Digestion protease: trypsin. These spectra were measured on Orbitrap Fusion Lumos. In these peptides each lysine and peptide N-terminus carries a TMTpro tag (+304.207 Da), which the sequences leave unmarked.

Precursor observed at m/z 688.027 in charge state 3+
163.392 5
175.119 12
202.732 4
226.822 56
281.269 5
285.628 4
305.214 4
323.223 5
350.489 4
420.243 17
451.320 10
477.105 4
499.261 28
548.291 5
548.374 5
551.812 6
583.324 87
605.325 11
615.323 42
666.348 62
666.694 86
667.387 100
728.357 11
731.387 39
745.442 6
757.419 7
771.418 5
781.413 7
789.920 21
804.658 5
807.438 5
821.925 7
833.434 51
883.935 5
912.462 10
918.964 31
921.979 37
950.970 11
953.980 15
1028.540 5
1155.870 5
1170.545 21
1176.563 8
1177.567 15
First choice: DQGIDLRNDPLAM[+15.9949]QR
Chance of being right: 99%
Other candidates: none
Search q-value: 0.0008
Neutral mass: 2061.059 Da
Order not fixed by the main ion series: I4-D5, L6-R7, N8-D9, P10-L11, A12-Q14
Ions assigned: 175.12 y1, 731.39 y6, 615.32 y10++, 821.93 y14++, 420.24 b1, 548.29 b2, 605.33 b3, 833.43 b5, 551.81 b7++, 666.35 b9++, 771.42 b11++, 667.39 y6-CH4SO, 583.32 y10-CH4SO++, 789.92 y14-CH4SO++, 666.69 parent-CH4SO+++, 499.26 DLRN internal, 305.21 intact tag